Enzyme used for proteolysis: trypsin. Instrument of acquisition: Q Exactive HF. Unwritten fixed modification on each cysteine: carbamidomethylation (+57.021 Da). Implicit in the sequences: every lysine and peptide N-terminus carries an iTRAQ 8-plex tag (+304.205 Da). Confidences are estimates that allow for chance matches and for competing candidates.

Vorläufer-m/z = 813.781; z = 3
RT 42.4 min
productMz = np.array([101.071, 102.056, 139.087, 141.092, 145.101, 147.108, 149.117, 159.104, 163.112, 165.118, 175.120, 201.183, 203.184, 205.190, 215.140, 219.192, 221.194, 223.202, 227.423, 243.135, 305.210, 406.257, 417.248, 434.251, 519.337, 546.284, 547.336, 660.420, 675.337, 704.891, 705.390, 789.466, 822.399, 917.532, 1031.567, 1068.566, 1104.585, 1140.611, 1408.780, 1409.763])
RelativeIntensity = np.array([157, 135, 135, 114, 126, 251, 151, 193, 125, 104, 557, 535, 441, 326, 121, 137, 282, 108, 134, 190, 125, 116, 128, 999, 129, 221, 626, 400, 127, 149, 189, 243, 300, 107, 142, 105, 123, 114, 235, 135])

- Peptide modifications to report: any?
  Negative.

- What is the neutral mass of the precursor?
  2438.321 Da = 3 × (m/z − 1.00728).

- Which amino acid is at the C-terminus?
  Arginine (R).

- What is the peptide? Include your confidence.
  ELLEQNPGKFEELER
Est. probability: 0.99

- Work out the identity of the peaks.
  101.07 (imm. Q) | 102.06 (imm. E) | 175.12 (y1) | 215.14 (int LE-CO) | 243.14 (int LE) | 406.26 (a1) | 417.25 (y3) | 434.25 (b1) | 519.34 (a2) | 546.28 (y4) | 547.34 (b2) | 660.42 (b3) | 675.34 (y5) | 704.89 (y9^2) | 705.39 (y9^2 M+1) | 789.47 (b4) | 822.40 (y6) | 917.53 (b5) | 1031.57 (b6) | 1408.78 (y9)

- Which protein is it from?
  TBC1 domain family member 10B (TBC1D10B, A0A452EQ22), residues 370 to 384; the same sequence is also encoded elsewhere (other genes: 1).

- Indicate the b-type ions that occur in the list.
  b1, b2, b3, b4, b5 and b6.

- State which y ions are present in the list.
  y1, y3, y4, y5, y6 and y9.

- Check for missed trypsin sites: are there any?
  1 (after K9).